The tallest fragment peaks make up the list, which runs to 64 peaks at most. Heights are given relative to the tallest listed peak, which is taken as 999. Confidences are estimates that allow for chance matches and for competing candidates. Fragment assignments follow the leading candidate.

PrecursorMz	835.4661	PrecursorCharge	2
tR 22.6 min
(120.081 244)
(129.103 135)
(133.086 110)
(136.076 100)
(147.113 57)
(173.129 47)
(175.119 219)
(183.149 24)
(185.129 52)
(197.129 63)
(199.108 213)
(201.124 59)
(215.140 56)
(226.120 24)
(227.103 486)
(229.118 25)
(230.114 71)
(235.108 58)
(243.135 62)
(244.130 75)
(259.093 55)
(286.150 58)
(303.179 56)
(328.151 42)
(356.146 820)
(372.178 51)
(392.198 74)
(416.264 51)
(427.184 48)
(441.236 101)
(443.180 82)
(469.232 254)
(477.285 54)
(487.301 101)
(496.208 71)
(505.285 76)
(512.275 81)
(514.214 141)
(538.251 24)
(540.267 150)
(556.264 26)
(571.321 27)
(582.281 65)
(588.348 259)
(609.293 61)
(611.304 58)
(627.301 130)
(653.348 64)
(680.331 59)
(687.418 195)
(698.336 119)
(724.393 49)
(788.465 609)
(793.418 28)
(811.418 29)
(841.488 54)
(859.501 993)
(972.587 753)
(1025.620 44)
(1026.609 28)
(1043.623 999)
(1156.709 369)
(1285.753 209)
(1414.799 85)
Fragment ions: y1 +R at 175.119, y2 +Q at 303.179, y3 +L at 416.264, y4 +A at 487.301, y5 +T at 588.348, y6 +V at 687.418, y7 +T at 788.465, y8 +A at 859.501, y9 +L at 972.587, y10 +A at 1043.623, y11 +I at 1156.709, y12 +E at 1285.753, y13 +E at 1414.799, b5 at 514.214, b6 +I at 627.301, b7 +A at 698.336, b8 +L at 811.418, y2-NH3 at 286.150, y5-NH3 at 571.321, y8-H2O at 841.488, y10-H2O at 1025.620, b5-H2O at 496.208, b6-H2O at 609.293, b7-H2O at 680.331, b8-H2O at 793.418, int(TV-CO) at 173.129, int(IA) at 185.129, int(PE-CO) at 199.108, int(TV) at 201.124, int(EI-CO) at 215.140, int(PE) at 227.103, int(EI) at 243.135, int(EE) at 259.093, int(PEE) at 356.146, int(EEI) at 372.178, int(SPEE) at 443.180, int(PEEI) at 469.232, int(PEEIA) at 540.267, int(PEEIAL) at 653.348
Best hit: ASPEEIALATVTALQR
P(correct): 90%
Molecular formula: C72H124N20O25 | Theoretical neutral mass: 1668.9046 Da | Error: +7.8 ppm | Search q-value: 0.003 | Precursor neutral mass: 1668.918 Da | Stretches of unproven order: A1-P3

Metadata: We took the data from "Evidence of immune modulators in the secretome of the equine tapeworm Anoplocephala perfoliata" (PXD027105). Sample details: organism: Anoplocephala perfoliata; material: excretory-secretory products (culture supernatant of adult worms); medium: supplemented DMEM; time: 5 h in vitro maintenance. Enzyme: trypsin. The measurements were made on Q Exactive HF.